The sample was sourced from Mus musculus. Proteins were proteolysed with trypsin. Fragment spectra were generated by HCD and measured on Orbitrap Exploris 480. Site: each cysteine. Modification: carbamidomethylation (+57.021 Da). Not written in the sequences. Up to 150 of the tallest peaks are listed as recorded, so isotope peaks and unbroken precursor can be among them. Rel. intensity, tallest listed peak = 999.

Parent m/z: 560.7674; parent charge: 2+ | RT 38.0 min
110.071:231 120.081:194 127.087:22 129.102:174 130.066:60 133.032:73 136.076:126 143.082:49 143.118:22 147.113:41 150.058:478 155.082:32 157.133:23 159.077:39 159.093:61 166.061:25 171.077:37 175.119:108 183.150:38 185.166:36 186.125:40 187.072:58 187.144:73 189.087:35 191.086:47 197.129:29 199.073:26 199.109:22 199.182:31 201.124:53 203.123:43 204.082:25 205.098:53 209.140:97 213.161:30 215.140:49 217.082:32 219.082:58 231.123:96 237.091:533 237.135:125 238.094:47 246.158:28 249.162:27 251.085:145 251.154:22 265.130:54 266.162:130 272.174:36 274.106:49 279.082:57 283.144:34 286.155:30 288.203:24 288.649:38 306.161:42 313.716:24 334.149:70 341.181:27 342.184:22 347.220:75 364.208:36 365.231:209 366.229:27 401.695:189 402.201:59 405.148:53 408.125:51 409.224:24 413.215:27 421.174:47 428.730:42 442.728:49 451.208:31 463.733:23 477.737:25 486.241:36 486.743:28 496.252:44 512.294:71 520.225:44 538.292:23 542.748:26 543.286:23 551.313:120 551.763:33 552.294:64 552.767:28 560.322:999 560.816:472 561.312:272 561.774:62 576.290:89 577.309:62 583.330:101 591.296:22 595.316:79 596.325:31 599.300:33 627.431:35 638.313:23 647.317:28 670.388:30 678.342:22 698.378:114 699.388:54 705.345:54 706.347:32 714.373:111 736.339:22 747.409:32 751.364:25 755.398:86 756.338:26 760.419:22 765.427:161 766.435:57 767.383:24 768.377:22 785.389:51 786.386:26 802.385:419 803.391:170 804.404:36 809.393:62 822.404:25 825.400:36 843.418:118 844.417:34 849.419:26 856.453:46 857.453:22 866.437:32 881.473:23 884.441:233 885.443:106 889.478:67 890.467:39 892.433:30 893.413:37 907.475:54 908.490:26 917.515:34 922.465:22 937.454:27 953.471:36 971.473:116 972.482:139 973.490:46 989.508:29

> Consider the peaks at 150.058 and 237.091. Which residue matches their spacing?
The residue matching the gap of 87.033 is serine (S), residue mass 87.032.

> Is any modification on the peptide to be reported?
No, nothing to report.

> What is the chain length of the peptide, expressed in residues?
Number of residues: 9.

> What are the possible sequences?
1) KHVWFGESM (prob. 99%)

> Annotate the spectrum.
150.058,y1
237.091,y2
266.162,b2
365.231,b3
551.313,b4
698.378,b5
755.398,b6
884.441,b7
442.728,b7^2
971.473,b8
486.241,b8^2
219.082,y2-H2O
405.148,y4-H2O
347.220,b3-H2O
341.181,b5-NH3^2
866.437,b7-H2O
953.471,b8-H2O
856.453,a7
551.763,precursor-H2O^2
421.174,int. FGES
110.071,immonium H
120.081,immonium F
159.093,immonium W
238.094,y2 iso1
486.743,b8^2 iso1
699.388,b5 iso1
857.453,a7 iso1
885.443,b7 iso1
972.482,b8 iso1
973.490,b8 iso2

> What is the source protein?
Collagen alpha-1(III) chain (Col3a1, P08121), residues 1322 to 1330; number of other genes with the same peptide: 1.

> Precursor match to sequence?
m/z (calc) = 560.7659; error = +2.8 ppm.

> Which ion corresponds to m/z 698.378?
Ion b5 is the peak at m/z 698.378: the first 5 residues (KHVWF), charge 1+.

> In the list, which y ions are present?
y1 and y2.